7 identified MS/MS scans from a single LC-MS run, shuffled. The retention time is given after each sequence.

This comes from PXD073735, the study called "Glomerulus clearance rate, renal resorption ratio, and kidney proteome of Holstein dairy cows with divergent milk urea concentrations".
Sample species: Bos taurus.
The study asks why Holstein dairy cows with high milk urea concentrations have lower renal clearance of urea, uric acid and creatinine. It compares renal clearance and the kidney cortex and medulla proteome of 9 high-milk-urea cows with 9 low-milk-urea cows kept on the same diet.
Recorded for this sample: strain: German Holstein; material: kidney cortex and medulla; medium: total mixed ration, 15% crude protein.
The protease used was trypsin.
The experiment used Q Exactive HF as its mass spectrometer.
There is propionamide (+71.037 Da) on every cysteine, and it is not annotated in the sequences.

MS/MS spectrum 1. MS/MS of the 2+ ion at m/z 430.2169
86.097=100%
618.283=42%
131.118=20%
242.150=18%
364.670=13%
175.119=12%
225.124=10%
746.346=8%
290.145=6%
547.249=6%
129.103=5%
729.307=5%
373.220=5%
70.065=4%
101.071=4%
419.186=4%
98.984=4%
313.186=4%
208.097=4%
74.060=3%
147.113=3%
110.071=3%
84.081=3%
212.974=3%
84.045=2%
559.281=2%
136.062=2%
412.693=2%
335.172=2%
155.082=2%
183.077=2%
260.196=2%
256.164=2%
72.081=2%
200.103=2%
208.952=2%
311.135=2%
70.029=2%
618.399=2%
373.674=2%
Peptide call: IQAQEDR [99%]
Explained peaks: 84.05 = imm. E-H2O; 86.10 = imm. L/I; 101.07 = imm. Q; 175.12 = y1; 200.10 = int(QA); 225.12 = b2-NH3; 242.15 = b2; 290.15 = y2; 313.19 = b3; 364.67 = y6-H2O^2; 373.67 = y6^2; 419.19 = y3; 547.25 = y4; 618.28 = y5; 729.31 = y6-NH3; 746.35 = y6
RT (min): 8.8

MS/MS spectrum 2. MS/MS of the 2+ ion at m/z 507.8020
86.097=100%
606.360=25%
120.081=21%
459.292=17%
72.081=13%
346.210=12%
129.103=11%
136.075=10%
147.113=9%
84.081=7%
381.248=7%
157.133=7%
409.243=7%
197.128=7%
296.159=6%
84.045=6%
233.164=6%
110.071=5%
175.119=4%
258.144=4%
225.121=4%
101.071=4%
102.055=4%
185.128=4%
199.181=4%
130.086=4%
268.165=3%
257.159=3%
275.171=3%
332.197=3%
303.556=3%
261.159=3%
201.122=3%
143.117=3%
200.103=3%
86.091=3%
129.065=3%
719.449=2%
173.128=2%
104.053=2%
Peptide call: (-17.03)-QLALFLAQK [99%]
Explained peaks: 84.05 = a1; 84.08 = imm. K-NH3; 86.10 = imm. L/I; 101.07 = imm. Q; 120.08 = imm. F; 129.10 = y1-H2O; 130.09 = y1-NH3; 147.11 = y1; 157.13 = int(LA-CO); 185.13 = int(LA); 197.13 = a2; 200.10 = int(AQ); 225.12 = b2; 233.16 = int(LF-CO); 257.16 = y2-H2O; 258.14 = y2-NH3; 261.16 = int(LF); 268.17 = a3; 275.17 = y2; 296.16 = b3; 332.20 = int(ALF); 346.21 = y3; 381.25 = a4; 409.24 = b4; 459.29 = y4; 606.36 = y5; 719.45 = y6
RT (min): 82.6

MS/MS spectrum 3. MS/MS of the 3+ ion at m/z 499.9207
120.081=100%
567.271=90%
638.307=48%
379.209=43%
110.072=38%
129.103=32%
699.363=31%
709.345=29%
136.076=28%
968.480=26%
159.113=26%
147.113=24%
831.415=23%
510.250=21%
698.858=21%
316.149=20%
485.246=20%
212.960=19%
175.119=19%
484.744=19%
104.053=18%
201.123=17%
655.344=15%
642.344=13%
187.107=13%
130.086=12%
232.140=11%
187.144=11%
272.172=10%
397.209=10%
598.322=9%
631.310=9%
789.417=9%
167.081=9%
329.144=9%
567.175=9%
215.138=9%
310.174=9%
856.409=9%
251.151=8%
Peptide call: LTVQEAFAAGMFGR [99%]
Explained peaks: 104.05 = imm. M; 120.08 = imm. F; 175.12 = y1; 187.14 = a2; 201.12 = int(TV); 215.14 = b2; 232.14 = y2; 329.14 = int(QEA); 379.21 = y3; 510.25 = y4; 567.27 = y5; 638.31 = y6; 642.34 = b6; 709.35 = y7; 789.42 = b7; 856.41 = y8
RT (min): 78.4

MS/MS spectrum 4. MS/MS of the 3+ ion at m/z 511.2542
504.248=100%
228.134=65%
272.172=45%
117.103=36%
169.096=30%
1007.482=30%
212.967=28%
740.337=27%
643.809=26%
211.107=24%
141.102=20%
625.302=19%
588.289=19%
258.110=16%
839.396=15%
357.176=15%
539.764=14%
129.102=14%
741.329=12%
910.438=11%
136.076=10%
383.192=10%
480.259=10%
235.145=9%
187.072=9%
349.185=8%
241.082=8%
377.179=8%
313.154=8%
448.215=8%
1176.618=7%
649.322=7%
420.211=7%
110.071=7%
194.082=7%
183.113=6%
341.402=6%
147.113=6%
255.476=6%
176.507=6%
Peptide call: VQEPAPAVDSHEPR [99%]
Explained peaks: 110.07 = imm. H; 141.10 = int(PA-CO); 169.10 = int(PA); 211.11 = b2-NH3; 228.13 = b2; 258.11 = int(QE); 272.17 = y2; 313.15 = y5^2; 357.18 = b3; 383.19 = int(PAVD); 420.21 = y7^2; 504.25 = y9^2; 539.76 = y10^2; 588.29 = y11^2; 625.30 = y5; 643.81 = y12-H2O^2; 740.34 = y6; 839.40 = y7; 910.44 = y8; 1007.48 = y9
RT (min): 23.8

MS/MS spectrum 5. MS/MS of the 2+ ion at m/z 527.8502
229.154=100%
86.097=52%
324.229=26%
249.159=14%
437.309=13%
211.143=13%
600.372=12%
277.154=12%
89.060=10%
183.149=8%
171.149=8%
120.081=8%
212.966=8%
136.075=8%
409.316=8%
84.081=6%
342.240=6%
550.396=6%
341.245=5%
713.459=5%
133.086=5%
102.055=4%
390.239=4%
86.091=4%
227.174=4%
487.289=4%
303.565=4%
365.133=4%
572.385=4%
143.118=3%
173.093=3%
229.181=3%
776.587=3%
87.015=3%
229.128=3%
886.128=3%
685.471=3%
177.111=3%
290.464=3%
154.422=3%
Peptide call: IYLPLLLPL [99%]
Explained peaks: 86.10 = imm. L/I; 136.08 = imm. Y; 211.14 = y2-H2O; 227.17 = int(LL); 229.15 = y2; 249.16 = a2; 277.15 = b2; 324.23 = y3-H2O; 342.24 = y3; 390.24 = b3; 437.31 = y4-H2O; 487.29 = b4; 600.37 = b5; 713.46 = b6
RT (min): 89.3

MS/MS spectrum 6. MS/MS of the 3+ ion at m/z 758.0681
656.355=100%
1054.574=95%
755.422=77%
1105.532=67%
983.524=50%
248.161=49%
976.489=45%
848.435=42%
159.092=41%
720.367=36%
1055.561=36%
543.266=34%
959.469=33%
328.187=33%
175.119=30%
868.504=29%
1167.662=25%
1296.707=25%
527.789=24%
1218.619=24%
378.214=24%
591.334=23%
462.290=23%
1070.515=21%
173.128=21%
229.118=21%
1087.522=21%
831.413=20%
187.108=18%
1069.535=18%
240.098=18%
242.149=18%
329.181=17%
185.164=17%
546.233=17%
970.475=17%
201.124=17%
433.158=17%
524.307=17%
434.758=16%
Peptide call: RTPMGIVLDALEQQEETITK [99%]
Explained peaks: 201.12 = int(LD-CO); 229.12 = int(LD); 248.16 = y2; 328.19 = int(VLD); 378.21 = b7^2; 434.76 = b8^2; 462.29 = y4; 527.79 = b10^2; 543.27 = b5; 591.33 = y5; 656.36 = b6; 720.37 = y6; 755.42 = b7; 831.41 = y7-NH3; 848.44 = y7; 868.50 = b8; 959.47 = y8-NH3; 976.49 = y8; 983.52 = b9; 1054.57 = b10; 1087.52 = y9-H2O; 1105.53 = y9; 1167.66 = b11; 1218.62 = y10; 1296.71 = b12
RT (min): 84.8

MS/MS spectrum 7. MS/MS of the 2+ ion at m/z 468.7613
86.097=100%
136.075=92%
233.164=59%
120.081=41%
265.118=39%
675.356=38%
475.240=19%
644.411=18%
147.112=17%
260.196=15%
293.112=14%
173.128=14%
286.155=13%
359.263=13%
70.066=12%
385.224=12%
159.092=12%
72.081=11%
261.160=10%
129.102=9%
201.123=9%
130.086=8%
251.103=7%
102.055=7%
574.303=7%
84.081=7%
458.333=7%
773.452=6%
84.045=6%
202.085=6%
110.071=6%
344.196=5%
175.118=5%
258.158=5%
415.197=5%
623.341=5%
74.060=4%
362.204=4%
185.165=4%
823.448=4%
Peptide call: YEWVVIK [99%]
Explained peaks: 72.08 = imm. V; 84.05 = imm. E-H2O; 84.08 = imm. K-NH3; 86.10 = imm. L/I; 102.06 = imm. E; 129.10 = y1-H2O; 130.09 = y1-NH3; 136.08 = imm. Y; 147.11 = y1; 159.09 = imm. W; 258.16 = int(WV-CO); 260.20 = y2; 265.12 = a2; 286.16 = int(WV); 293.11 = b2; 359.26 = y3; 385.22 = int(WVV); 415.20 = int(EWV); 458.33 = y4; 644.41 = y5; 773.45 = y6
RT (min): 57.6